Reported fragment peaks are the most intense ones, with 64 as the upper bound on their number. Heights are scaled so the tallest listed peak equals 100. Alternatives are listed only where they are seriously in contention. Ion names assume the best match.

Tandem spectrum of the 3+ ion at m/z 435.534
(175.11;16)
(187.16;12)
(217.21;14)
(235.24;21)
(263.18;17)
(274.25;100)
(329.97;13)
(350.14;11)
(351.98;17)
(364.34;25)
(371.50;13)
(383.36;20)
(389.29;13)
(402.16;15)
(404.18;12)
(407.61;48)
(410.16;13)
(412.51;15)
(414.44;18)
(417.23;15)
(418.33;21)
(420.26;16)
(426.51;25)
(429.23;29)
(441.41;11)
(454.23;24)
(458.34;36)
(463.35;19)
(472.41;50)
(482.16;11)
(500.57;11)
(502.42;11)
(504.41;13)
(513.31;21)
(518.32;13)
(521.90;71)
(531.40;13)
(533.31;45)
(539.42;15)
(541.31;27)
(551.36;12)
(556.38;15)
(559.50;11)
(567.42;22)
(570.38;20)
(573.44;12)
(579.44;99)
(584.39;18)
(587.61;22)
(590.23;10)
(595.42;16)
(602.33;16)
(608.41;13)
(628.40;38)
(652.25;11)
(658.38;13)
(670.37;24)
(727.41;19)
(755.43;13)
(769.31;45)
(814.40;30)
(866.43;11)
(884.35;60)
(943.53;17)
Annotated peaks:
- y1, 175.11
- y2, 274.25
- y3, 389.29
- y5, 533.31
- y6, 727.41
- y6(2+), 364.34
- y7, 814.40
- y7(2+), 407.61
- y8, 943.53
- y8(2+), 472.41
- y9(2+), 521.90
- y10(2+), 579.44
- b2, 263.18
- a2, 235.24
Proposed peptide: FDVESH(+57.02)GSDVR
Estimated confidence: 0.50
Alternatives: FDVESHGSD(+57.02)VR - 0.15
Observed mass: 1303.580 Da

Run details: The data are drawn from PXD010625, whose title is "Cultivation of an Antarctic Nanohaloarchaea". The proteins had been digested by trypsin. Recorded on Orbitrap Fusion Lumos. MS2 resolution: low (0.5 m/z tolerance).